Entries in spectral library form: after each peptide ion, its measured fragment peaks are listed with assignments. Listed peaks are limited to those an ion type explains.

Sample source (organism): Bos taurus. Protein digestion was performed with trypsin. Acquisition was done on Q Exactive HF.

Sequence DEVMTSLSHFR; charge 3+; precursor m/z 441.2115
110.072 19 H immonium
120.081 100 F immonium
175.119 23 y1
217.082 85 a2
245.076 63 b2
424.225 27 y7 2+
489.743 17 y8 2+
490.242 21 y8 2+ 13C
546.277 42 y4
746.394 44 y6
847.436 62 y7
Conf.: almost certain, 99%

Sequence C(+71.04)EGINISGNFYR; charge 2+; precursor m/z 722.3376
276.101 37 a2
304.097 32 b2
361.115 100 b3
656.316 23 y5
743.345 97 y6
856.435 21 y7
970.475 90 y8
1140.571 62 y10
Conf.: almost certain, 99%